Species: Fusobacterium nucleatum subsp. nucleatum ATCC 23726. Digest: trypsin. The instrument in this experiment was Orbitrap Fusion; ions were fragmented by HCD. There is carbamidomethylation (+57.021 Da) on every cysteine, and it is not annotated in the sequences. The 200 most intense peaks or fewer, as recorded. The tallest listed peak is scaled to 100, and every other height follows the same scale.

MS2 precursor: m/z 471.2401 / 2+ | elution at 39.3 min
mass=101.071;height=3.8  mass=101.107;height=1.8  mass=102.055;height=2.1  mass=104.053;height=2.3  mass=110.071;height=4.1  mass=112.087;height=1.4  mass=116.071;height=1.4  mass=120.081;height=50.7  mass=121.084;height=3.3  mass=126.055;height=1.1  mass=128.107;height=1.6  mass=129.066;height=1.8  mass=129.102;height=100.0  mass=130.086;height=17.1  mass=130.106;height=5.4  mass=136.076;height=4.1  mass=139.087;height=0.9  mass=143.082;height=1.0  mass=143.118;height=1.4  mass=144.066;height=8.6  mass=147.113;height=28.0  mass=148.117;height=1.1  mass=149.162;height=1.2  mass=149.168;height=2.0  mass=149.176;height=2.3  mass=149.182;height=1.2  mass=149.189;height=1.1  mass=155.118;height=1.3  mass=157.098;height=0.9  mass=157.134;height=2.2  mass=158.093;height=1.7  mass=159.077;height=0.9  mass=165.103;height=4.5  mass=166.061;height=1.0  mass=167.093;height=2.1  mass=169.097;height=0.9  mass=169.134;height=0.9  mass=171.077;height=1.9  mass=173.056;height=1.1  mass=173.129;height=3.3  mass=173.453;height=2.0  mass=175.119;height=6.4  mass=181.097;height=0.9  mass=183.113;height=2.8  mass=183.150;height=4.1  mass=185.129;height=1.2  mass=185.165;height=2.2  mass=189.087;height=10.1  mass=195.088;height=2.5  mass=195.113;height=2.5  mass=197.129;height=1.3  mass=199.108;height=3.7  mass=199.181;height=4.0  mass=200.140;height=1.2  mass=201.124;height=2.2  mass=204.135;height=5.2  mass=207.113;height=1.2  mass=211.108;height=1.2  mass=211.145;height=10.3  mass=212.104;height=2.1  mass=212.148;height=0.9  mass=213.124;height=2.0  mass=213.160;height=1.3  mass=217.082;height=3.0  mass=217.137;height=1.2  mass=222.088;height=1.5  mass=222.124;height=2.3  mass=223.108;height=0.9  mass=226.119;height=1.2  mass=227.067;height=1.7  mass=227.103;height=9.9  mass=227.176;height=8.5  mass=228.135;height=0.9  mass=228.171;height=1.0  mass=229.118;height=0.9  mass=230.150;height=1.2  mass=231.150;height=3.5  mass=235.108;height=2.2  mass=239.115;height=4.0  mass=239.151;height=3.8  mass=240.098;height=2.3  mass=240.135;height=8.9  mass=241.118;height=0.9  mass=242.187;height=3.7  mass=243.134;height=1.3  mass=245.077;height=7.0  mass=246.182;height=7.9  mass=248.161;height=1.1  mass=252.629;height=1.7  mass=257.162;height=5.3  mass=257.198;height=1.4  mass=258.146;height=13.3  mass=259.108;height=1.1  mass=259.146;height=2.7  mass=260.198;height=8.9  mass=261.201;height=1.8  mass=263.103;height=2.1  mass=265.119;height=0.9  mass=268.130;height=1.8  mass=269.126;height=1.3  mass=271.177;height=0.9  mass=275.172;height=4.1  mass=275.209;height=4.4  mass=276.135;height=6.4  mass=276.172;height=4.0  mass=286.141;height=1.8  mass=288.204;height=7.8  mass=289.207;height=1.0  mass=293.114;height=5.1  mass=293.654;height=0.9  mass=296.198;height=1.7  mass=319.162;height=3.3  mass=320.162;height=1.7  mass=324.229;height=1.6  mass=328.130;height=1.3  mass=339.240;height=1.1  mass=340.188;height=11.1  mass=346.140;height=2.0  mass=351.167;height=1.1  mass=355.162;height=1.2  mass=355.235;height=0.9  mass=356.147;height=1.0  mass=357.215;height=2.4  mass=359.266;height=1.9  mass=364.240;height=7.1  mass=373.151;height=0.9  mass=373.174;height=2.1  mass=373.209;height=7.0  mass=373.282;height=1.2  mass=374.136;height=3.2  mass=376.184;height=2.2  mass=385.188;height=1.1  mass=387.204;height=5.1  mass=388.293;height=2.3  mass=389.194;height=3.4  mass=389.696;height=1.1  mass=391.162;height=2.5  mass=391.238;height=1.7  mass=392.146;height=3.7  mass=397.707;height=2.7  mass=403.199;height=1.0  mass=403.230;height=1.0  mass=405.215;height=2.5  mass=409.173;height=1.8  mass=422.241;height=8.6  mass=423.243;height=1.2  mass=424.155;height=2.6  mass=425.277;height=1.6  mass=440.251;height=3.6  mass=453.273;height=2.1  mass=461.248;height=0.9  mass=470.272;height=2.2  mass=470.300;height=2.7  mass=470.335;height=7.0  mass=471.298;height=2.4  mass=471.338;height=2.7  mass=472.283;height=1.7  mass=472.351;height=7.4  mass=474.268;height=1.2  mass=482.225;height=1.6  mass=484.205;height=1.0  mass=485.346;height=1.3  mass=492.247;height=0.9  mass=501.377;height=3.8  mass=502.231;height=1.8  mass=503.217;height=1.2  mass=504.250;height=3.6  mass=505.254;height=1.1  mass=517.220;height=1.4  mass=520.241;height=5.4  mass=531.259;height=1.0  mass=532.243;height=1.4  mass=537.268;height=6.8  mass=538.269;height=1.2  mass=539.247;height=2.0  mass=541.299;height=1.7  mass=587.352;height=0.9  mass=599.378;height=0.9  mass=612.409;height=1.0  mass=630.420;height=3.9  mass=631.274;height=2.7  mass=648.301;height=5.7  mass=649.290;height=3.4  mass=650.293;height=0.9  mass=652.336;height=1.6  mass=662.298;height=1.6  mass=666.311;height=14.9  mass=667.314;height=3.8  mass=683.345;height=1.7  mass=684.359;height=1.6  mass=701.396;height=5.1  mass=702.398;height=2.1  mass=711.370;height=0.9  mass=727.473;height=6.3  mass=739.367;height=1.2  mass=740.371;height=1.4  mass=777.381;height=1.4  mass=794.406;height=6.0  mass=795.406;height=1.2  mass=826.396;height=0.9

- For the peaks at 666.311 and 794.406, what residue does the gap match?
  With a residue mass of 128.095, lysine (K) matches the gap of 128.095.

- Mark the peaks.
  147.113 y1 +K; 275.172 y2 +Q; 422.241 y3 +F; 537.268 y4 +D; 666.311 y5 +E; 794.406 y6 +K; 397.707 y6 2+; 276.172 b2 +FK; 405.215 b3 +E; 520.241 b4 +D; 129.102 y1-H2O; 130.086 y1-NH3; 257.162 y2-H2O; 258.146 y2-NH3; 648.301 y5-H2O; 777.381 y6-NH3; 389.194 y6-NH3 2+; 259.146 b2-NH3; 387.204 b3-H2O; 502.231 b4-H2O; 503.217 b4-NH3; 492.247 a4; 355.162 int KED-H2O; 373.174 int KED; 374.136 int EDF-H2O; 391.162 int DFQ; 392.146 int EDF; 101.071 Q immonium; 101.107 K immonium; 102.055 E immonium; 120.081 F immonium; 121.084 F immonium iso1; 130.106 y1-H2O iso1; 148.117 y1 iso1; 389.696 y6-NH3 2+ iso1; 423.243 y3 iso1; 538.269 y4 iso1; 667.314 y5 iso1; 795.406 y6 iso1

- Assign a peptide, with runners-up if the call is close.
  * FKEDFQK (99%)
Probable co-eluting peptide: VTSGIYDGK, charge 2, m/z 470.24; its peaks: 201.124 b2; 204.135 y2; 319.162 y3; 482.225 y4; 652.336 y6; 739.367 y7